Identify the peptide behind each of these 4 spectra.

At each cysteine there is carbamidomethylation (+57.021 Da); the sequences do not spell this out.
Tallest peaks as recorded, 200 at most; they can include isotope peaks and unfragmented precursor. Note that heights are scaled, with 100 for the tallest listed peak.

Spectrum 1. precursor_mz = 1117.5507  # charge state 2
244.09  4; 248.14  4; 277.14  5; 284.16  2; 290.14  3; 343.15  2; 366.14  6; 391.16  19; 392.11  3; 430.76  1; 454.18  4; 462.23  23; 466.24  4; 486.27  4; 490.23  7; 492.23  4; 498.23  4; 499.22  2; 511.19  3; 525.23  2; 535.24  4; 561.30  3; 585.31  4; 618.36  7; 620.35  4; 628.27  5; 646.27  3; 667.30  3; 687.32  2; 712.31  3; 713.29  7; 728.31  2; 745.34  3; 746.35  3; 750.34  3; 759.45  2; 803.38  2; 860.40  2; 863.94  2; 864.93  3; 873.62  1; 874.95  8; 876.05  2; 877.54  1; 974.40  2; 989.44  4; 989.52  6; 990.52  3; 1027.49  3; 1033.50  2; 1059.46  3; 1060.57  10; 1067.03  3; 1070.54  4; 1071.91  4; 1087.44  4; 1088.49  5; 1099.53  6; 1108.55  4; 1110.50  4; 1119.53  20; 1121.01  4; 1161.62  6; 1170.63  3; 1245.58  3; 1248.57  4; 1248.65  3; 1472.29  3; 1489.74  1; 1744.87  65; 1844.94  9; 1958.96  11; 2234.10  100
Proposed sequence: FQDVPSAGGESVAGGGTVATALDK, very likely, 90%
PTMs: none; Intensity explained: 55%; Cleavages seen: 7 of 23; Neutral mass: 2233.087 Da; Stretches of unproven order: F1-Q2, P5-A7, G8-V12, G14-V18, A19-K24
Annotated peaks: 618.36 (y6); 989.52 (y11); 1060.57 (y12); 1489.74 (y17); 1744.87 (y20); 1958.96 (y22); 391.16 (b3); 490.23 (b4); 745.34 (b7); 1245.58 (b13); 863.94 (y20-H2O^2+); 248.14 (a2); 462.23 (a4); 1108.55 (p-H2O^2+); 2234.10 (p); 499.22 (int PSAGGE)

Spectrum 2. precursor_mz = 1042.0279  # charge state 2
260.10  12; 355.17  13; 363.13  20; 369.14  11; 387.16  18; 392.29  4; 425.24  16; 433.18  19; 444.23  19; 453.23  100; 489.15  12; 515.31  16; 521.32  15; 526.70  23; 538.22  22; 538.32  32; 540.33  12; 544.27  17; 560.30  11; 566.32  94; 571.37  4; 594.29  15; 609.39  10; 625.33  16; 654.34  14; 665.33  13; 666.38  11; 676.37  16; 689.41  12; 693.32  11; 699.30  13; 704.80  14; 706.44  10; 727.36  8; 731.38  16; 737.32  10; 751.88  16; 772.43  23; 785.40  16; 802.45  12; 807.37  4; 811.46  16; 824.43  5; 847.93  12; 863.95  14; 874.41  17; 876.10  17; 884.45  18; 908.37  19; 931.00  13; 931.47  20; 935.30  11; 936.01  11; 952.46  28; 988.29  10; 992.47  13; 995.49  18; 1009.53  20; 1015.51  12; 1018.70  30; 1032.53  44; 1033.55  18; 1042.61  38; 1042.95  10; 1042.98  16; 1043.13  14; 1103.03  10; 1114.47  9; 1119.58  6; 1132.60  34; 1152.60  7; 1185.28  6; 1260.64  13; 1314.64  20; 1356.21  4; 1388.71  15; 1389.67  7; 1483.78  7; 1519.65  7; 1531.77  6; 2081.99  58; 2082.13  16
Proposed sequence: (-17.03)-QIDLLQEEVTENQATIQK, very likely, 90%
PTMs: cyclisation to pyroglutamate on the N-terminus; Intensity explained: 30%; Cleavages seen: 8 of 17; Neutral mass: 2082.041 Da; Stretches of unproven order: Q1-L4, N12-K18
Annotated peaks: 802.45 (y7); 931.47 (y8); 1032.53 (y9); 1260.64 (y11); 1389.67 (y12); 453.23 (b4); 566.32 (b5); 952.46 (b8); 1152.60 (b10); 785.40 (y7-NH3); 1015.51 (y9-NH3); 863.95 (y15-NH3^2+); 676.37 (b6-H2O); 425.24 (a4); 538.32 (a5)

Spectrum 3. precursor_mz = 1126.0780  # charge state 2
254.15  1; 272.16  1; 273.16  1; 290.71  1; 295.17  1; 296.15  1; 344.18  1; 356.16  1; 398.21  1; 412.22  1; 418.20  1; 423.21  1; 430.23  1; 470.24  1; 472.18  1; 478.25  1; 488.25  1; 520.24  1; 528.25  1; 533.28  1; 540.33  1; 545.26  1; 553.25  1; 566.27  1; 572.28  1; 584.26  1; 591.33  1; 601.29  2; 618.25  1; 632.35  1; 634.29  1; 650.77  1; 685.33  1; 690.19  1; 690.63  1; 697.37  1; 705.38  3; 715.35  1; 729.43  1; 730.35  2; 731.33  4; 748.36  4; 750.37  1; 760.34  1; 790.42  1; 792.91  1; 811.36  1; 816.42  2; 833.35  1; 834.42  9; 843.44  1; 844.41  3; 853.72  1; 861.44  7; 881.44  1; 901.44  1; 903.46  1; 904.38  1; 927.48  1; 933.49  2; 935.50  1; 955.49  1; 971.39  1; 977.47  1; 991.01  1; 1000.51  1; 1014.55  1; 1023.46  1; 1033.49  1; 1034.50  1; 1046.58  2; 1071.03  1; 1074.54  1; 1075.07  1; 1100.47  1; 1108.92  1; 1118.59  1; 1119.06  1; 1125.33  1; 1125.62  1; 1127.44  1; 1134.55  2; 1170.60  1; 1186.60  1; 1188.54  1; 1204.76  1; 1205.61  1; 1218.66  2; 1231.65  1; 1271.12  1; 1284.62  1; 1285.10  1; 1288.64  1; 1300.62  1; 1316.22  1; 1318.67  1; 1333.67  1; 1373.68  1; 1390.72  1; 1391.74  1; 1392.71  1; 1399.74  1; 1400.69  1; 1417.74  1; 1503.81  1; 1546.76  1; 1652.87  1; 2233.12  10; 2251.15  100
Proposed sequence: LSAASGNFLGDTALVENLETTK, very likely, 90%
PTMs: none; Intensity explained: 75%; Cleavages seen: 14 of 21; Neutral mass: 2250.141 Da; Stretches of unproven order: L1-A3, A4-S5, G6-N7, E19-K22
Annotated peaks: 478.25 (y4); 591.33 (y5); 705.38 (y6); 834.42 (y7); 933.49 (y8); 1046.58 (y9); 1218.66 (y11); 1333.67 (y12); 1390.72 (y13); 1503.81 (y14); 272.16 (b3); 430.23 (b5); 601.29 (b7); 748.36 (b8); 861.44 (b9); 1033.49 (b11); 1134.55 (b12); 1318.67 (b14); 1417.74 (b15); 1546.76 (b16); 816.42 (y7-H2O); 1373.68 (y13-NH3); 254.15 (b3-H2O); 412.22 (b5-H2O); 584.26 (b7-NH3); 730.35 (b8-H2O); 731.33 (b8-NH3); 843.44 (b9-H2O); 844.41 (b9-NH3); 901.44 (b10-NH3); 1188.54 (b13-NH3); 1399.74 (b15-H2O); 1400.69 (b15-NH3); 2251.15 (p)

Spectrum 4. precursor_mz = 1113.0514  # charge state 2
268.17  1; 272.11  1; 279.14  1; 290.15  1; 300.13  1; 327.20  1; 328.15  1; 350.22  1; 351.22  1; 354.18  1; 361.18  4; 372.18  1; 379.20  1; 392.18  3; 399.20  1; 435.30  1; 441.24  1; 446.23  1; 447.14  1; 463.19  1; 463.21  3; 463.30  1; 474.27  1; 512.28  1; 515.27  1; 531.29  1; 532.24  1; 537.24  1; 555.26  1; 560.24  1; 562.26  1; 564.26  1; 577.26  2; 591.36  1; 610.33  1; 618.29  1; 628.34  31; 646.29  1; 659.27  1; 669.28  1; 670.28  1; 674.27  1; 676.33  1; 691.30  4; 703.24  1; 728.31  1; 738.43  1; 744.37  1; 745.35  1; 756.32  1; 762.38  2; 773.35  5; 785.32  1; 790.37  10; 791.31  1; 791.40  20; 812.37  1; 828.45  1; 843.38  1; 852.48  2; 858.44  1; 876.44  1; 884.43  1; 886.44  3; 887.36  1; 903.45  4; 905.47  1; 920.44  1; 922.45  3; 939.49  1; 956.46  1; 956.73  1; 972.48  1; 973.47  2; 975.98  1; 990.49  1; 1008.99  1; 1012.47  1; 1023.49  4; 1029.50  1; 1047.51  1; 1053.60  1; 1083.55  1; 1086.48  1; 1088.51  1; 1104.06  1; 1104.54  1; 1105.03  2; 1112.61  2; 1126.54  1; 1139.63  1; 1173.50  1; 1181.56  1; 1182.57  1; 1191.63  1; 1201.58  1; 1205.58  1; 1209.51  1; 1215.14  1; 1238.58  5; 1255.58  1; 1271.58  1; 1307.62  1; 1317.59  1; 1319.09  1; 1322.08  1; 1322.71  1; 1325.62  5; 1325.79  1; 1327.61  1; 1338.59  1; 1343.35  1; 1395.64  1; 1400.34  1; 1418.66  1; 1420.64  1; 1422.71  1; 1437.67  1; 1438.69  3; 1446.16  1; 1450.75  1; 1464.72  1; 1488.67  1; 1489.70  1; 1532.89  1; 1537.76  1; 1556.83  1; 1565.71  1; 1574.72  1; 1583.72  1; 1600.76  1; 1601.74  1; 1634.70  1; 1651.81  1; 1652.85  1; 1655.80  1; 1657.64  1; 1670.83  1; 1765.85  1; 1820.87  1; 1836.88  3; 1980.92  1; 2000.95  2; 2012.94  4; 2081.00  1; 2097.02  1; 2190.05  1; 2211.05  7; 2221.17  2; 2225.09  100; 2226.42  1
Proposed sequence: VIHLQFNSISSLTDDTFCK, very likely, 90%
PTMs: only the fixed ones; Intensity explained: 40%; Cleavages seen: 12 of 18; Neutral mass: 2224.088 Da; Stretches of unproven order: V1-I2, S8-I9, S11-T13, F17-K19
Annotated peaks: 555.26 (y4); 670.28 (y5); 785.32 (y6); 1086.48 (y9); 1173.50 (y10); 2012.94 (y17); 350.22 (b3); 463.30 (b4); 591.36 (b5); 738.43 (b6); 852.48 (b7); 1139.63 (b10); 1670.83 (b15); 886.44 (b16^2+); 1322.71 (b12-NH3); 1652.85 (b15-H2O); 1104.06 (p-H2O^2+); 1104.54 (p-NH3^2+); 2225.09 (p)

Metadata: Derived from Mus musculus. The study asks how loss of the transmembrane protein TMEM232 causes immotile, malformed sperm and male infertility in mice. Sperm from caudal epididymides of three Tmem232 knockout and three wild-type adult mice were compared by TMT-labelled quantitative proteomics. Enzyme: trypsin. The data come from timsTOF Pro. Multiply charged fragments may be listed at their singly charged m/z, since the data were charge-deconvoluted.